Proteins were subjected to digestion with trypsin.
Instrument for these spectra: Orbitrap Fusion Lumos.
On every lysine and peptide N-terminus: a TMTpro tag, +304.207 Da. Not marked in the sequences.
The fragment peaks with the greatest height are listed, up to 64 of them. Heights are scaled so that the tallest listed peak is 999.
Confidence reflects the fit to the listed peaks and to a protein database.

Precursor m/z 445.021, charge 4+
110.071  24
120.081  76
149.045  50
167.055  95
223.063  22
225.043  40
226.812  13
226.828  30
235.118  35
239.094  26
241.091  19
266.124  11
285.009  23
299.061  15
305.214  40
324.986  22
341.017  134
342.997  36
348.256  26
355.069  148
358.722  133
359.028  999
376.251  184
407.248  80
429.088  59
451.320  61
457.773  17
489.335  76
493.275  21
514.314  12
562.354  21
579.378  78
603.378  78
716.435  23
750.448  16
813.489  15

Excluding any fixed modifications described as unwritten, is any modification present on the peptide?
No, there is none to report.

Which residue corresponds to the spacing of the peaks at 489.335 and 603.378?
Taking the difference yields 114.043, in agreement with asparagine (N), residue mass 114.043.

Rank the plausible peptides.
ALNFLTPHQK
ID confidence: 0.99

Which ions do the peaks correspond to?
110.071 -> imm(H), 120.081 -> imm(F), 305.214 -> tag ion, 348.256 -> a1, 358.722 -> y3^2, 376.251 -> b1, 407.248 -> y4^2, 451.320 -> y1, 457.773 -> y5^2, 489.335 -> b2, 514.314 -> y6^2, 562.354 -> y2-17, 579.378 -> y2, 603.378 -> b3, 716.435 -> y3, 750.448 -> b4, 813.489 -> y4

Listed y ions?
y1, y2, y3, y4, y5 and y6.